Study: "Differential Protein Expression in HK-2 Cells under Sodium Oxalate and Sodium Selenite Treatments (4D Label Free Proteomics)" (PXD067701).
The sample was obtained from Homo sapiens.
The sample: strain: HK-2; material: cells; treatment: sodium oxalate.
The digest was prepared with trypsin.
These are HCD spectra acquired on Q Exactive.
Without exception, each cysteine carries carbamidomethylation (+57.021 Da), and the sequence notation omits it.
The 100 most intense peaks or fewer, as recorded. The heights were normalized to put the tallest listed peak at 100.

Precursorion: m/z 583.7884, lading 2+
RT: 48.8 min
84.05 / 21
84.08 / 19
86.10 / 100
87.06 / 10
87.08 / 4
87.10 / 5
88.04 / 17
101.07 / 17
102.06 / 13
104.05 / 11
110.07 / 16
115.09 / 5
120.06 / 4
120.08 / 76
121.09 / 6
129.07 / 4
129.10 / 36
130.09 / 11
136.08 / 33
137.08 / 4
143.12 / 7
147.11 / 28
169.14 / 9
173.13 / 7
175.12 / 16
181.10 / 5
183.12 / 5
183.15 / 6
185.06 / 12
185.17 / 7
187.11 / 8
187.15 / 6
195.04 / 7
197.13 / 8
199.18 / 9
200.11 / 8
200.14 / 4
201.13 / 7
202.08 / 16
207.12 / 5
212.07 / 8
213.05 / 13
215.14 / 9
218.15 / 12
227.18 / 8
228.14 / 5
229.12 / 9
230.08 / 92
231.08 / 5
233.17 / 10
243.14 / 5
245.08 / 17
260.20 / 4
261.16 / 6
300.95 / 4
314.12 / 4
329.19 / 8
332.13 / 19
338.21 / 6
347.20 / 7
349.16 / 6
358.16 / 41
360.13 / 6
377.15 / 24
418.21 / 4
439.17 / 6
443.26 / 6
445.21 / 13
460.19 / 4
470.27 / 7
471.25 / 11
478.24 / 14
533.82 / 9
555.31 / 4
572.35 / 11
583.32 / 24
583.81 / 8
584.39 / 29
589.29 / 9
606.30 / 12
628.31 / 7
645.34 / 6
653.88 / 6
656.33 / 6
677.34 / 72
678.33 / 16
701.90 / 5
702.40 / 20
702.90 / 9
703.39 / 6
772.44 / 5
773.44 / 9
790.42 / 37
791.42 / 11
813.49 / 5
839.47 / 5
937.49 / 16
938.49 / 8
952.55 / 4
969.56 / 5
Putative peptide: DNFLAQMEAK (99%)
Mods: none | Chemical formula: C50H79N13O17S | Mass error: +15.8 ppm | Share of listed intensity explained: 57% | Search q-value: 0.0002 | Protein match: DnaJ homolog subfamily C member 9 (DNAJC9, Q8WXX5) | Protein's organism: Homo sapiens | Residues whose order the peaks leave open: D1-N2
Peak labels: 147.11 -> y1 | 218.15 -> y2 | 347.20 -> y3 | 478.24 -> y4 | 606.30 -> y5 | 677.34 -> y6 | 790.42 -> y7 | 937.49 -> y8 | 230.08 -> b2 | 377.15 -> b3 | 129.10 -> y1-H2O | 130.09 -> y1-NH3 | 200.14 -> y2-H2O | 201.13 -> y2-NH3 | 329.19 -> y3-H2O | 212.07 -> b2-H2O | 213.05 -> b2-NH3 | 360.13 -> b3-NH3 | 88.04 -> a1 | 202.08 -> a2 | 349.16 -> a3 | 200.11 -> internal AQ | 261.16 -> internal FL | 460.19 -> internal AQME | 84.05 -> E-H2O immonium | 84.08 -> K-NH3 immonium | 86.10 -> L/I immonium | 87.06 -> N immonium | 101.07 -> Q immonium | 102.06 -> E immonium | 104.05 -> M immonium | 120.08 -> F immonium | 87.10 -> L/I immonium iso1 | 121.09 -> F immonium iso1 | 231.08 -> b2 iso1 | 791.42 -> y7 iso1 | 938.49 -> y8 iso1